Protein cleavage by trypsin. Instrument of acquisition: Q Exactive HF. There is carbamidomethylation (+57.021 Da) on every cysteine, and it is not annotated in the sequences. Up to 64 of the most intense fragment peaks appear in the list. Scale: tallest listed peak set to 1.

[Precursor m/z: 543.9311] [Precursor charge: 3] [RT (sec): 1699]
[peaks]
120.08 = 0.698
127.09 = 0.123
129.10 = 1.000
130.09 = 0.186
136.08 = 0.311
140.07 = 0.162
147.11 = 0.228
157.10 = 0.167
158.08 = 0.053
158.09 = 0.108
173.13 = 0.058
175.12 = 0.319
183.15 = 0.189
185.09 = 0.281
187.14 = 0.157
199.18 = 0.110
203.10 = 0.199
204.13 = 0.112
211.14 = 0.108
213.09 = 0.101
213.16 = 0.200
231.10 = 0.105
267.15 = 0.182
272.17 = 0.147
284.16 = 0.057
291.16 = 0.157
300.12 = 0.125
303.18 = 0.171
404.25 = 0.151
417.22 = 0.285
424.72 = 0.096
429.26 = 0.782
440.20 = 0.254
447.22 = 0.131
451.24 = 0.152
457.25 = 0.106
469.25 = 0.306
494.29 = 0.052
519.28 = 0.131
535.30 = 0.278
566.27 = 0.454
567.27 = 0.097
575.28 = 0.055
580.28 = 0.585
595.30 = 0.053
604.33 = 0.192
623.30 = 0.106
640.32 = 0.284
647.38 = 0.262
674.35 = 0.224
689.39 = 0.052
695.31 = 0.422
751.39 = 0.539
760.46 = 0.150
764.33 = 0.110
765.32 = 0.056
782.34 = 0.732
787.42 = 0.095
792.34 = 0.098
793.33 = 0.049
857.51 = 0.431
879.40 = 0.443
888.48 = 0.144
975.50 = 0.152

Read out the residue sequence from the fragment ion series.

At charge 3+, a precursor m/z of 543.9311 gives a neutral mass of 1628.771 Da.

y series, C-terminal residue first, counted from water plus a proton (19.018):
y1 175.12: +156.10 = R
y? 303.18: +128.06 = a gap consistent with Q, or A + G
y? 417.22: +114.04 = N
y? 580.28: +163.06 = Y
y? 695.31: +115.03 = D
y? 782.34: +87.03 = S
y? 879.40: +97.06 = P
What remains between the final y ion and the whole peptide (MH+)? 750.38 = a gap that this step does not resolve

The b series is read from the N-terminus and starts from a proton (1.007):
b? 451.24: +450.23 = a gap that this step does not resolve
b? 566.27: +115.03 = a gap consistent with D
b? 623.30: +57.03 = G
b? 751.39: +128.09 = K

These singly charged ions give only part of the sequence: [450.23 Da][115.03 Da]GKPSDYN[128.06 Da]R.

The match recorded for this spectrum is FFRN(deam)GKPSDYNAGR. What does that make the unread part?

450.23 Da is FFR, whose residues add up to 450.238.
115.03 Da is N(deam), whose residues add up to 115.027.
128.06 Da is AG, whose residues add up to 128.059.
The whole peptide comes to 1628.770 Da, against 1628.771 measured.

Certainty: confident
Peak assignments: [(120.08, "Imm-F"), (136.08, "Imm-Y"), (157.10, "internal PS-CO"), (158.09, "y1-NH3"), (175.12, "y1"), (185.09, "internal PS"), (267.15, "a2"), (300.12, "internal PSD"), (303.18, "y3"), (417.22, "y4"), (424.72, "b7(2+)"), (440.20, "y8(2+)"), (451.24, "b3"), (457.25, "internal RN(deam)GK"), (566.27, "b4"), (580.28, "y5"), (595.30, "a5"), (623.30, "b5"), (695.31, "y6"), (751.39, "b6"), (764.33, "y7-H2O"), (765.32, "y7-NH3"), (782.34, "y7"), (879.40, "y8")]